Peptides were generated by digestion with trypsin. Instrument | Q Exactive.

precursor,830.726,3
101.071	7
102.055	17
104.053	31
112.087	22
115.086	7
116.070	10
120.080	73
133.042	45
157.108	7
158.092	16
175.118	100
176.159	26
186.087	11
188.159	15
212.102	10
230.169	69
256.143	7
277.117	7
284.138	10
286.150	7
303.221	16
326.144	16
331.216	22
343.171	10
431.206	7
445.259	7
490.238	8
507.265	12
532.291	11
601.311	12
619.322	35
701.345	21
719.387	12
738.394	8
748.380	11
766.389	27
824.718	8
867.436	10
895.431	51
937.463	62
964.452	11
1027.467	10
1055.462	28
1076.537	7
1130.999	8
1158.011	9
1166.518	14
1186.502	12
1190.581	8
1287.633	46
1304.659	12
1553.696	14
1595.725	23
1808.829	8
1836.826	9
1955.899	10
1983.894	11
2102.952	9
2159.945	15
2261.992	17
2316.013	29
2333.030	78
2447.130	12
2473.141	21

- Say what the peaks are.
  175.118  y1 +R
507.265  y4 +FGQ
937.463  y7 +PWF
1304.659  y10 +PNR
1595.725  y12 +C(cam)M
2159.945  y18
331.216  b1 +(tmt)-T
445.259  b3 +GG
532.291  b4 +S
619.322  b5 +S
766.389  b6 +F
895.431  b7 +E
1055.462  b8 +C(cam)
1186.502  b9 +M
1553.696  b12 +PNR
1836.826  b14 +PW
1983.894  b15 +F
157.108  y1-H2O
158.092  y1-NH3
286.150  y2-NH3
343.171  y3-NH3
490.238  y4-NH3
1076.537  y8-NH3
1190.581  y9-NH3
1287.633  y10-NH3
601.311  b5-H2O
748.380  b6-H2O
303.221  a1
738.394  a6
867.436  a7
1027.467  a8
1808.829  a14
1955.899  a15
824.718  prec-H2O+++
186.087  int GQ
212.102  int PN
256.143  int PW-CO
277.117  int FE
284.138  int PW
431.206  int PWF
101.071  imm. Q
102.055  imm. E
104.053  imm. M
112.087  imm. R-NH3
120.080  imm. F
133.042  imm. C(cam)
230.169  tag ion

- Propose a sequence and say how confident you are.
  (tmt)-TGGSSFEC(cam)MPNRPWFFGQR
Probability: 99%
Alternative assignments: nothing close

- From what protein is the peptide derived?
  Uncharacterized protein (NEMVEDRAFT_v1g188642, A7SDW7), residues 270 to 288.

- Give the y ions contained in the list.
  y1, y4, y7, y10, y12 and y18.

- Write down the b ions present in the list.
  b1, b3, b4, b5, b6, b7, b8, b9, b12, b14 and b15.